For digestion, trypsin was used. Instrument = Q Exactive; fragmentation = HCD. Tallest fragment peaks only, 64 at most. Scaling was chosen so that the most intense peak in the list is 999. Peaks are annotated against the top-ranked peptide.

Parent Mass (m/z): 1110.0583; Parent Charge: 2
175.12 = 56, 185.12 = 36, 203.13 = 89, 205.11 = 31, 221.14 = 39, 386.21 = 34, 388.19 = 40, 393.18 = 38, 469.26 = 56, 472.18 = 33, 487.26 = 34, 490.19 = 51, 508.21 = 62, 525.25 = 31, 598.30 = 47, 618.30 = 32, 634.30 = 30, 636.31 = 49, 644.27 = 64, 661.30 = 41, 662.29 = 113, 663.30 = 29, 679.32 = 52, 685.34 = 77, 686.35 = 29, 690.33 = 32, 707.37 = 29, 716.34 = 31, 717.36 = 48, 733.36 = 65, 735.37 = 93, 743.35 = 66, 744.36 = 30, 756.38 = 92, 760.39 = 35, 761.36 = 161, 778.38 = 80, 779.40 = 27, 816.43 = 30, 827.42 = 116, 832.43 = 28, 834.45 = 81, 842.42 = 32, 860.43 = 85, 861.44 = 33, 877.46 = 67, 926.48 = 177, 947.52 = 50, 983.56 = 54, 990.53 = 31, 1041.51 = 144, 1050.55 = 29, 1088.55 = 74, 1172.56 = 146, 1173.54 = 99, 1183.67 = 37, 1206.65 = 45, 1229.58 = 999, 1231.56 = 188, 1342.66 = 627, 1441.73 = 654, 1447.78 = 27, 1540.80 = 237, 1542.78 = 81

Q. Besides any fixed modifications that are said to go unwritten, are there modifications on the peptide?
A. Yes, the peptide is modified: carbamylation on K6.

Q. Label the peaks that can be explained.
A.
* 175.12 = y1
* 469.26 = y3
* 598.30 = y4
* 685.34 = y5
* 756.38 = y6
* 827.42 = y7
* 926.48 = y8
* 1041.51 = y9
* 1172.56 = y10
* 1229.58 = y11
* 1342.66 = y12
* 1441.73 = y13
* 1540.80 = y14
* 393.18 = b4
* 508.21 = b5
* 679.32 = b6
* 778.38 = b7
* 877.46 = b8
* 990.53 = b9
* 490.19 = b5-H2O
* 661.30 = b6-H2O
* 662.29 = b6-NH3
* 761.36 = b7-NH3
* 860.43 = b8-NH3
* 388.19 = internal TDK[Carbamyl]
* 487.26 = internal TDK[Carbamyl]V

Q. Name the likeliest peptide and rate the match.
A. AGYTDK[Carbamyl]VVIGMDVAASEFFR
Chance of being right: 0.90